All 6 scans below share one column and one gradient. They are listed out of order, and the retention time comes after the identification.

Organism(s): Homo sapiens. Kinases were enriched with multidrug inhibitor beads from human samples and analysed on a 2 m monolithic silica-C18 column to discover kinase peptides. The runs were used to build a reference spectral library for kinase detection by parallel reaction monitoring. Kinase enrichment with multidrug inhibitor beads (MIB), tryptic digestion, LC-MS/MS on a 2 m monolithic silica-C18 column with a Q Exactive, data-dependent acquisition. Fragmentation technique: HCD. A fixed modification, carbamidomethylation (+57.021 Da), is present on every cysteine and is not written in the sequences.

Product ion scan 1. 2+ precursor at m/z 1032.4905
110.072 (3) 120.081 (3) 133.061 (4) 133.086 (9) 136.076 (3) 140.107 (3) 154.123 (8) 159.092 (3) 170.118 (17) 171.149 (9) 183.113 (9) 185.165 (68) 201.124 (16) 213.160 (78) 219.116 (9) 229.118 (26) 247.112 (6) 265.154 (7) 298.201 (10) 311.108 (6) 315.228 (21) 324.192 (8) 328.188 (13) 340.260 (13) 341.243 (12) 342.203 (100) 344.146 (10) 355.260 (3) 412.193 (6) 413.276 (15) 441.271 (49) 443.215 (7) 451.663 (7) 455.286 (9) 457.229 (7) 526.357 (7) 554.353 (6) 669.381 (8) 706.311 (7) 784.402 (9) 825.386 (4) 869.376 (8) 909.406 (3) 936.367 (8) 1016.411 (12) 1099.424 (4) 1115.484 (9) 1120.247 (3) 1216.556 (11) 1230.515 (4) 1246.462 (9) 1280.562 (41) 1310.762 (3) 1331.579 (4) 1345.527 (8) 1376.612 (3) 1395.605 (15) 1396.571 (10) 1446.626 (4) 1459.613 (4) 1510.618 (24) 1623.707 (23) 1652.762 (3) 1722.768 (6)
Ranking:
#1 LVEVLDDPNEDHLYM(+15.99)VF | 0.99
Peak annotations: 110.072 = imm. H, 120.081 = imm. F, 136.076 = imm. Y, 185.165 = a2, 201.124 = int(VE-28), 213.160 = b2, 219.116 = int(M(+15.99)V-28), 229.118 = int(VE), 247.112 = int(M(+15.99)V), 265.154 = y2, 311.108 = int(YM(+15.99)), 324.192 = b3-18, 328.188 = int(VEV), 342.203 = b3, 344.146 = int(LDD), 412.193 = y3, 413.276 = a4, 441.271 = b4, 443.215 = int(VLDD), 457.229 = int(EVLD), 526.357 = a5, 554.353 = b5, 669.381 = b6, 706.311 = int(PNEDHL), 784.402 = b7, 825.386 = y6, 1216.556 = y10-64, 1280.562 = y10, 1376.612 = b12, 1395.605 = y11, 1446.626 = y12-64, 1510.618 = y12, 1623.707 = y13, 1652.762 = b14, 1722.768 = y14
Eluted at 353.2 min

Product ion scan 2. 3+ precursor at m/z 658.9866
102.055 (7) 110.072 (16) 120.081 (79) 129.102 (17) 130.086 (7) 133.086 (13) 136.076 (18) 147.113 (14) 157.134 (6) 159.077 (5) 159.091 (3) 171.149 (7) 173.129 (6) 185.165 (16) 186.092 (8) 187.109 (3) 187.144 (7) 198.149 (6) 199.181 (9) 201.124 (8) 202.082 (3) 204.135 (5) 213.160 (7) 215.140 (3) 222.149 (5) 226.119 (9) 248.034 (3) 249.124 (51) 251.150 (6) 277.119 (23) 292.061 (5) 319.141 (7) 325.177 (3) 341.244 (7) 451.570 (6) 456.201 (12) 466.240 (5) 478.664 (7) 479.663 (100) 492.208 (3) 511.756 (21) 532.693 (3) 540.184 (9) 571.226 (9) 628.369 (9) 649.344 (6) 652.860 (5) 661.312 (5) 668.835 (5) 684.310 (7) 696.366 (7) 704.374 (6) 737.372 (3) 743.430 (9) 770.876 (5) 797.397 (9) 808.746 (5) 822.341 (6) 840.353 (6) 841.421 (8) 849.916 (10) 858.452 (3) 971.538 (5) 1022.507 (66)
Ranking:
#1 FEGTGFSNIPQLIDHHY | 0.99
Peak annotations: 102.055 = imm. E, 110.072 = imm. H, 120.081 = imm. F, 136.076 = imm. Y, 159.077 = int(GT), 202.082 = int(SN), 226.119 = int(PQ), 249.124 = a2, 277.119 = b2, 319.141 = y2, 456.201 = y3, 492.208 = b5, 511.756 = y8^2, 571.226 = y4, 668.835 = y11^2, 684.310 = y5, 704.374 = int(PQLIDH), 770.876 = y13^2, 797.397 = y6, 822.341 = b8-18, 840.353 = b8, 849.916 = y15^2, 1022.507 = y8
Eluted at 323.5 min

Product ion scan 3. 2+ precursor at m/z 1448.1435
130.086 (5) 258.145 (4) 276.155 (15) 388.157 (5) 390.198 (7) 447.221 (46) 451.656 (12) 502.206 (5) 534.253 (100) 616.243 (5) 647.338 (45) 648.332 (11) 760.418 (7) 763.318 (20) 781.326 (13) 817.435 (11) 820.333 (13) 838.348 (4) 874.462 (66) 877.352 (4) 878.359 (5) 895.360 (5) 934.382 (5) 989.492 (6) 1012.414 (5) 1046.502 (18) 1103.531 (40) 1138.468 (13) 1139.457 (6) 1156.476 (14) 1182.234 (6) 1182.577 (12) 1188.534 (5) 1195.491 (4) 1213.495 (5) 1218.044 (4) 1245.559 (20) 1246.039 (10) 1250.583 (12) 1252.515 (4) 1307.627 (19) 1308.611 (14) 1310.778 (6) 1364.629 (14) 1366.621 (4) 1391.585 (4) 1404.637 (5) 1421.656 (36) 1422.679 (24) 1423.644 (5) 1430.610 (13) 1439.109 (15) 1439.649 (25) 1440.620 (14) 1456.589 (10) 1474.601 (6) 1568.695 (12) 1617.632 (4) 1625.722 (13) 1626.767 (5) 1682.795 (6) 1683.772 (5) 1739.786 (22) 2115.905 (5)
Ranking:
#1 GGGSFGGGGFGGGGFGGGFGGGFGGDGGLLSGNEK | 0.99
Peak annotations: 130.086 = y1-17, 258.145 = y2-18, 276.155 = y2, 388.157 = b5-18, 390.198 = y3, 447.221 = y4, 502.206 = b7-18, 534.253 = y5, 616.243 = b9-18, 647.338 = y6, 760.418 = y7, 763.318 = b10-18, 781.326 = b10, 817.435 = y8, 820.333 = b11-18, 838.348 = b11, 874.462 = y9, 877.352 = b12-18, 878.359 = b12-18 M+1, 895.360 = b12, 934.382 = b13-18, 989.492 = y10, 1046.502 = y11, 1103.531 = y12, 1138.468 = b15-18, 1156.476 = b15, 1188.534 = y28^2, 1195.491 = b16-18, 1213.495 = b16, 1245.559 = y30^2, 1250.583 = y13, 1252.515 = b17-18, 1307.627 = y14, 1364.629 = y15, 1404.637 = y16-17, 1421.656 = y16, 1439.109 = precursor-18^2, 1439.649 = precursor-17^2, 1456.589 = b19-18, 1474.601 = b19, 1682.795 = y19, 1739.786 = y20
Eluted at 352.5 min

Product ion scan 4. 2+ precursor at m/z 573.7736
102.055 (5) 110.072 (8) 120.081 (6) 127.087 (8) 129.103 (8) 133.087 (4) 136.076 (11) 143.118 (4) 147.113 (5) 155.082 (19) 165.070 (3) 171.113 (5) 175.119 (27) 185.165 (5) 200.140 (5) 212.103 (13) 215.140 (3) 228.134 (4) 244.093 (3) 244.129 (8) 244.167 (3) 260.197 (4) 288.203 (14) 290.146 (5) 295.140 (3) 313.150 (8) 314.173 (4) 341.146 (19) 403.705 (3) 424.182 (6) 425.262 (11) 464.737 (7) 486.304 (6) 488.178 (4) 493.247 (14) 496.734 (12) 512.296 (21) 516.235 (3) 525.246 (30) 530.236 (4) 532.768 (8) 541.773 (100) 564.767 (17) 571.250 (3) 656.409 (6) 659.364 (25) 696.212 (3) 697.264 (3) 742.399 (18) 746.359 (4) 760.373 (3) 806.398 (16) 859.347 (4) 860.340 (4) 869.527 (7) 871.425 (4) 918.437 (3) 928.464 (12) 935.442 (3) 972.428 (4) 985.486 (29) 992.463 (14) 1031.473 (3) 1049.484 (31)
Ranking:
#1 PGGEM(+15.99)FSHLR | 0.99
Peak annotations: 102.055 = imm. E, 110.072 = imm. H, 120.081 = imm. F, 127.087 = a2, 155.082 = b2, 175.119 = y1, 212.103 = b3, 244.093 = int(GGE), 288.203 = y2, 313.150 = a4, 341.146 = b4, 403.705 = y6^2, 424.182 = b5-64, 425.262 = y3, 464.737 = y8-64^2, 488.178 = b5, 493.247 = y9-64^2, 496.734 = y8^2, 512.296 = y4, 516.235 = y9-18^2, 525.246 = y9^2, 541.773 = precursor-64^2, 564.767 = precursor-18^2, 571.250 = b6-64, 659.364 = y5, 742.399 = y6-64, 806.398 = y6, 859.347 = b8, 928.464 = y8-64, 935.442 = y7, 972.428 = b9, 985.486 = y9-64, 992.463 = y8, 1031.473 = y9-18, 1049.484 = y9
Eluted at 218.7 min

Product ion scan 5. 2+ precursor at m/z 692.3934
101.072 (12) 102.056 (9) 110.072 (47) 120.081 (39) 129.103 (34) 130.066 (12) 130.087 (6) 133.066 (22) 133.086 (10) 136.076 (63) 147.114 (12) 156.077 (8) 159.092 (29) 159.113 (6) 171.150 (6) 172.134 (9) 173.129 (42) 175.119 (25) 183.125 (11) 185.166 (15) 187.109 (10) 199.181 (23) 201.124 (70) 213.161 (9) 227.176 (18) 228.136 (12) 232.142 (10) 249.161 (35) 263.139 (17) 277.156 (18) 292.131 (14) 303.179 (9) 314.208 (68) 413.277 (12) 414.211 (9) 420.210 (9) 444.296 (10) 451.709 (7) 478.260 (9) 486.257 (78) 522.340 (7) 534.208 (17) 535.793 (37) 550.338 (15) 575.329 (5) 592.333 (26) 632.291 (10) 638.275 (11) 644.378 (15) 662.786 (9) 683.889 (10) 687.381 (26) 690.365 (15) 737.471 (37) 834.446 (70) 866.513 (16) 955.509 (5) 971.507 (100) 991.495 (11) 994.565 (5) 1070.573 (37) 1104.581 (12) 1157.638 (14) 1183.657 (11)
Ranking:
#1 SLIVHFNEVIGR | 0.99
Peak annotations: 102.056 = imm. E, 110.072 = imm. H, 120.081 = imm. F, 173.129 = a2, 175.119 = y1, 185.166 = int(IV-28), 199.181 = int(LI-28), 201.124 = b2, 213.161 = int(IV), 227.176 = int(LI), 232.142 = y2, 314.208 = b3, 413.277 = b4, 444.296 = y4, 486.257 = y8^2, 522.340 = a5, 535.793 = y9^2, 550.338 = b5, 592.333 = y10^2, 683.889 = precursor-17^2, 687.381 = y6, 834.446 = y7, 971.507 = y8, 1070.573 = y9, 1183.657 = y10
Eluted at 278.4 min

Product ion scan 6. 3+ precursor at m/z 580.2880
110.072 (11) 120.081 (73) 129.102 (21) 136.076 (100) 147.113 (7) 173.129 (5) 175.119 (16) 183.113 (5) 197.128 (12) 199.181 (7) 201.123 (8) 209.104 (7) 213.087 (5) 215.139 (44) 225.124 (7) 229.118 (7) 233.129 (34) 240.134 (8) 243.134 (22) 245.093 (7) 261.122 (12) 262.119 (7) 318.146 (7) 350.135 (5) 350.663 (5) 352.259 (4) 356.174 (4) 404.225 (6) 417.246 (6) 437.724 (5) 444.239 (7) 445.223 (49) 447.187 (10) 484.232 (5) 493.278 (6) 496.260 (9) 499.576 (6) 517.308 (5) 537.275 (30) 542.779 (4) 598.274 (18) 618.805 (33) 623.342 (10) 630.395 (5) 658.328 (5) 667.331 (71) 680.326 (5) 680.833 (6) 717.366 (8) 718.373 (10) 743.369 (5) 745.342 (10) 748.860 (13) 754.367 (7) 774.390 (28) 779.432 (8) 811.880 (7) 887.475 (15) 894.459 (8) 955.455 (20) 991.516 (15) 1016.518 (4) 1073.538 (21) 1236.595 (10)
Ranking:
#1 ELYPYGELGHYLER | 0.99
Peak annotations: 110.072 = imm. H, 136.076 = imm. Y, 175.119 = y1, 215.139 = a2, 225.124 = b2-18, 233.129 = int(YP-28), 243.134 = b2, 261.122 = int(YP), 318.146 = int(PYG), 350.135 = int(YGE), 417.246 = y3, 444.239 = y7^2, 445.223 = y11^3, 447.187 = int(PYGE), 499.576 = y12^3, 537.275 = y9^2, 618.805 = y10^2, 658.328 = y11-18^2, 667.331 = y11^2, 717.366 = y5, 748.860 = y12^2, 774.390 = y6, 887.475 = y7, 1016.518 = y8, 1073.538 = y9, 1236.595 = y10
Eluted at 304.7 min